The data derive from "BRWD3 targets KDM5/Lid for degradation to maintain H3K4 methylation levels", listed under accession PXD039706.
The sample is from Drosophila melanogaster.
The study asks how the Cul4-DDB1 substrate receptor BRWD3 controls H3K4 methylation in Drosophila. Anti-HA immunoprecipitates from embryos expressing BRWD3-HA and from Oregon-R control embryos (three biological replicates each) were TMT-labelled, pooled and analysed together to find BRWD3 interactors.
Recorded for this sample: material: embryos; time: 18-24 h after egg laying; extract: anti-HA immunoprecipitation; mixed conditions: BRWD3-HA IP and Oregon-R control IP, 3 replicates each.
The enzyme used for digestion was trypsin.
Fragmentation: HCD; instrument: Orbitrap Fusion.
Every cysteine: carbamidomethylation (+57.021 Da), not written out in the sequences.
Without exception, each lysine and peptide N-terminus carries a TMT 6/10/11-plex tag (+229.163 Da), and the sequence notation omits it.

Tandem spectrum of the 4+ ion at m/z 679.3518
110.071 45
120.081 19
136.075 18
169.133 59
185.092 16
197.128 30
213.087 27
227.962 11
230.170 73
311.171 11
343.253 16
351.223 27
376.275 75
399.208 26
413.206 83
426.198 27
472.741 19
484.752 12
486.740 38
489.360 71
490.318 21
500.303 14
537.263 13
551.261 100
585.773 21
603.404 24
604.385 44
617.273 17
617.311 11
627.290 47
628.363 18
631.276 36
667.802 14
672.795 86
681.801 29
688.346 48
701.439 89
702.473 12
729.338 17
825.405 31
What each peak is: y1+ +K (376.275), y2+ +L (489.360), y3+ +D (604.385), y4+ +P (701.439), y4++ (351.223), b4+ (617.311), b5+ +A (688.346), b6+ +H (825.405), b6++ (413.206), b7++ +F (486.740), b8++ +E (551.261), b9++ +C (631.276), b10++ +T (681.801), b10-H2O++ (672.795), b11-H2O++ (729.338), int PV-CO (169.133), int DP-CO (185.092), int PV (197.128), int DP (213.087), int PVN (311.171), int PVND (426.198), immonium H (110.071), immonium F (120.081), cleaved tag (230.170)
Rank 1: DGQSAHFECTLIPVNDPDLK (99%)
Elemental formula: C113[13C]8H190N28[15N]2O38S; Precursor error: -0.2 ppm; Source protein: Titin (sls, Q9I7U4); Observed mass: 2713.378 Da